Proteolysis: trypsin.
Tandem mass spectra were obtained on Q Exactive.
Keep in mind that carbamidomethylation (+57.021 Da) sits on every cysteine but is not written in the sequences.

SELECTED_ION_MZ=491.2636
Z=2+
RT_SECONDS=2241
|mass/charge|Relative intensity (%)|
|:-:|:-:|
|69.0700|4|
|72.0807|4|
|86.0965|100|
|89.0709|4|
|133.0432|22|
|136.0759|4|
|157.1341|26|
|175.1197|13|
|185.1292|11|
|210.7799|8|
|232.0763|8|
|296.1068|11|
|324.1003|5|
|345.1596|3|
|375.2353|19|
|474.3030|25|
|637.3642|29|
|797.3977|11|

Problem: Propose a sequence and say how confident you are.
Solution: IACYVTVR - almost certain, 99%

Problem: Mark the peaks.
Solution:
y1 175.1197
y3 375.2353
y4 474.3030
y5 637.3642
y6 797.3977
b2 185.1292
b3 345.1596
a2 157.1341
int. AC 232.0763
int. CY-28 296.1068
int. CY 324.1003
imm(V) 72.0807
imm(L/I) 86.0965
imm(C(cam)) 133.0432
imm(Y) 136.0759

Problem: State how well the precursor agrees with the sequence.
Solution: The error is +1.3 ppm, given a calculated m/z of 491.2629.

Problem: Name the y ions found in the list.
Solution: y1, y3, y4, y5 and y6.

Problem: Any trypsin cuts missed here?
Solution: Zero missed sites.

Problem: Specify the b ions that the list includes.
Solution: b2 and b3.